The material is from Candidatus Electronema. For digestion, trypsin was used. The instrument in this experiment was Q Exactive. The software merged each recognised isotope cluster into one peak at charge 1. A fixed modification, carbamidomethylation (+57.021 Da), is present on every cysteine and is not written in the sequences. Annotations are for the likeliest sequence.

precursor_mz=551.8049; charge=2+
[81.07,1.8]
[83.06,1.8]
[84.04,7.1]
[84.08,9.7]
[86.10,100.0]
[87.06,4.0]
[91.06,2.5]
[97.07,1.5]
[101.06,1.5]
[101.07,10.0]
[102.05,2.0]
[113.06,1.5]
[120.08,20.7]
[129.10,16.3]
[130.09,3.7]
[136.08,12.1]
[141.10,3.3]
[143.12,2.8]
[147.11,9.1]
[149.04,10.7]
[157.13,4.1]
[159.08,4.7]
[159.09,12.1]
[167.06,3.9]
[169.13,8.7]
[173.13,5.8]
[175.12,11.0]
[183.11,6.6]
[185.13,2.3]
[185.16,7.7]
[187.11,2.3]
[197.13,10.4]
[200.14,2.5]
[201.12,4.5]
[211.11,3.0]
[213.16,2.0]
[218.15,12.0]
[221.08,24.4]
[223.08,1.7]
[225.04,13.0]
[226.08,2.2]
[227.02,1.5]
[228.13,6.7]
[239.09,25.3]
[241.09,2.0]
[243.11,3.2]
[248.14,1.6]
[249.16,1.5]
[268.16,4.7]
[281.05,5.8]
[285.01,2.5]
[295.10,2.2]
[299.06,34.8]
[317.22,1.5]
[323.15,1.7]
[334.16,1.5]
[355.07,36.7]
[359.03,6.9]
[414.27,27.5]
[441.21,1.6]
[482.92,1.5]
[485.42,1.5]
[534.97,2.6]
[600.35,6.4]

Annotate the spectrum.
{"147.11": "y1+", "218.15": "y2+", "317.22": "y3+", "414.27": "y4+", "600.35": "y5+", "228.13": "b2+", "129.10": "y1-H2O+", "130.09": "y1-NH3+", "201.12": "y2-NH3+", "211.11": "b2-NH3+", "200.14": "a2+", "268.16": "int. PVA", "84.04": "immonium Q-NH3", "84.08": "immonium K-NH3", "86.10": "immonium L/I", "87.06": "immonium N", "101.07": "immonium Q", "120.08": "immonium F", "159.09": "immonium W"}

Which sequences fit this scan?
#1 INQFWPVAK (firm)